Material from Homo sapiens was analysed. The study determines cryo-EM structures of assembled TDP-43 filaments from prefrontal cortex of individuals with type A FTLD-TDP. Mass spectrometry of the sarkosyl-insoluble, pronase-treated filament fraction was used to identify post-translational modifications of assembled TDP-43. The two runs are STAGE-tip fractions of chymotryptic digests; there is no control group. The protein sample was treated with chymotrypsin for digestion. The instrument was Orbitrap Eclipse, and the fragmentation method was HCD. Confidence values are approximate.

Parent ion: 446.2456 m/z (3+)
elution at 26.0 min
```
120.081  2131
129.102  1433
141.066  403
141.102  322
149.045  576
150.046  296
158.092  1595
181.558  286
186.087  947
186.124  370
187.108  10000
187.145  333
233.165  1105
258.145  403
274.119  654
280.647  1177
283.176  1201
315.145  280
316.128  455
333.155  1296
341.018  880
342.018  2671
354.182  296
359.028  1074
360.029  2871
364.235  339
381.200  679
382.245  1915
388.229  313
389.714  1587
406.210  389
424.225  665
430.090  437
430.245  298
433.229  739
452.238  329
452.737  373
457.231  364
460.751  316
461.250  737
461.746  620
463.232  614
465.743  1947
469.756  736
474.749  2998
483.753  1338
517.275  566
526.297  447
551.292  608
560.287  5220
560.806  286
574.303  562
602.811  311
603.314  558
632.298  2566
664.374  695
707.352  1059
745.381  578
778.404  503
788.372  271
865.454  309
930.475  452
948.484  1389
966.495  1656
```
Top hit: KAVDHINSTIAPA
Chance of being right: 0.99
Molecular formula: C58H97N17O19 | Calculated mass: 1335.7147 Da | Share of listed intensity explained: 42% | Backbone bonds with an ion: 7 of 12 | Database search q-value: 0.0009 | Source protein: Gamma-enolase (ENO2, P09104) | Location: 64-76 | Protein's organism: Homo sapiens | Measured neutral mass: 1335.715 Da | Residues the ladder does not order: K1-H5, P12-A13
Peak identities:
187.108 y2 +PA
258.145 y3 +A
551.292 b5
664.374 b6 +I
389.714 b7++ +N
865.454 b8 +S
433.229 b8++
966.495 b9 +T
483.753 b9++
560.287 y11-H2O++
141.102 b3-H2O++
381.200 b7-NH3++
424.225 b8-H2O++
948.484 b9-H2O
474.749 b9-H2O++